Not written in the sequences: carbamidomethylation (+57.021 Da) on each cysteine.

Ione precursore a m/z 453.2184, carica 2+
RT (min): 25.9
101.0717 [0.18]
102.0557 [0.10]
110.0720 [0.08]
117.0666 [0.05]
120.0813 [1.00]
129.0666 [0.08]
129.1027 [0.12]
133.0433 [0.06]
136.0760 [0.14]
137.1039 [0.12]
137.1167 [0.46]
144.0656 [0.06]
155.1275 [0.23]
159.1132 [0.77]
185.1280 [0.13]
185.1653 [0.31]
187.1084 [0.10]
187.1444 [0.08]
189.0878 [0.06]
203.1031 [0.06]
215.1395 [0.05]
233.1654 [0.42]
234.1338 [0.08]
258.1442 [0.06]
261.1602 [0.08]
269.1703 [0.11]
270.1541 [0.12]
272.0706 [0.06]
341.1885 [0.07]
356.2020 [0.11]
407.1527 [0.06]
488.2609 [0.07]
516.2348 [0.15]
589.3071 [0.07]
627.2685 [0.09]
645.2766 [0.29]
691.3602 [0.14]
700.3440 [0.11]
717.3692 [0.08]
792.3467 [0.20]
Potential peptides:
1) LFECSNK(+8.01) | 99%
Modified residues: a heavy SILAC label on K7
Theoretical neutral mass: 904.4204 Da
Explained intensity: 50%
Bond coverage: 6 of 6
Order not fixed by the main ion series: none
Explained peaks: 102.0557 [E immonium], 120.0813 [F immonium], 133.0433 [C(cam) immonium], 137.1167 [y1-H2O], 155.1275 [y1], 233.1654 [a2], 261.1602 [b2], 269.1703 [y2], 356.2020 [y3], 516.2348 [y4], 627.2685 [y5-H2O], 645.2766 [y5], 792.3467 [y6]

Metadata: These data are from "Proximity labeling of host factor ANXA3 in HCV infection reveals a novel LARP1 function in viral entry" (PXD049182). Experimental condition: organism: Homo sapiens; hepatitis C virus; strain: Huh7.5; material: cell lysate streptavidin pull-down; extract: biotinylated proteins, streptavidin enrichment, in-gel trypsin digest. The peptides come from proteins digested with trypsin. Spectra were recorded on Q Exactive using HCD fragmentation.